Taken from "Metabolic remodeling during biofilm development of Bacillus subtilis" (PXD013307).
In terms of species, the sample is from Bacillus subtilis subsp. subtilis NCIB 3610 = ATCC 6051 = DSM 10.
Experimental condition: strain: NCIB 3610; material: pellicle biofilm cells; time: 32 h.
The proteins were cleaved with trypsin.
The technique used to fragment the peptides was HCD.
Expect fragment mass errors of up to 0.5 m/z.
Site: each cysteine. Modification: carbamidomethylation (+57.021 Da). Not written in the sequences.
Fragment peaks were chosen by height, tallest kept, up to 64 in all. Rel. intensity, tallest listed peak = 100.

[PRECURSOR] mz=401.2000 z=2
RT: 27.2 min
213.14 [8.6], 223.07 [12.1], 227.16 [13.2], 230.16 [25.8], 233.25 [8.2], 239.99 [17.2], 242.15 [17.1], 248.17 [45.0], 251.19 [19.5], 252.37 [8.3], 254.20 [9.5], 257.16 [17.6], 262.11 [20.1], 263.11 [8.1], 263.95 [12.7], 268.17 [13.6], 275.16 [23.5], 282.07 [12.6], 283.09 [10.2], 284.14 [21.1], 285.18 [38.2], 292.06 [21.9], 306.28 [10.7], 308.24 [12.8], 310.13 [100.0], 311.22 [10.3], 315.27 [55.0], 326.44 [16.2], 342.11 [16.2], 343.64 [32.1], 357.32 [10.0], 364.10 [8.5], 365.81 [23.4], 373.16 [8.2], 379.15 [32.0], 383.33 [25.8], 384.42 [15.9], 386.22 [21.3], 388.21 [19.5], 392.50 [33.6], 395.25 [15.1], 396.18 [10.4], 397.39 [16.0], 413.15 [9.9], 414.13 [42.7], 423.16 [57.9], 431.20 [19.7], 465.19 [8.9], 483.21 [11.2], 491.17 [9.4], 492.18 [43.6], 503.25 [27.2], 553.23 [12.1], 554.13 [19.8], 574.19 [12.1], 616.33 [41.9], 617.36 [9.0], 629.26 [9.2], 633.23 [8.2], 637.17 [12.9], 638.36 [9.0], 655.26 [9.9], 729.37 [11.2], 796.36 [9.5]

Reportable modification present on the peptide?
Nope.

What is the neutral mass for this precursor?
800.385 Da, i.e. (m/z − 1.00728) × 2.

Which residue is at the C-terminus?
That is lysine (K).

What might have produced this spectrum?
- DGHLMTK: 99%

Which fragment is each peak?
y_2: 248.17
y_3: 379.15
y_4: 492.18
y_5: 629.26
y_5++: 315.27
y_6++: 343.64
b_3: 310.13
b_4: 423.16
b_5: 554.13
b_6: 655.26
b_3-H2O: 292.06
b_6-H2O: 637.17
a_3: 282.07
p-H2O++: 392.50

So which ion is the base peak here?
m/z: 310.13 | Ion: b_3 | Description: the first 3 residues (DGH), charge 1+

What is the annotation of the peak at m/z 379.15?
You are looking at y_3 at m/z 379.15, which corresponds to the last 3 residues (MTK), charge 1+.

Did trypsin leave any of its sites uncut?
Missed sites: 0.

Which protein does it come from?
Small ribosomal subunit protein uS19 (rpsS, P21476), residues 12 to 18.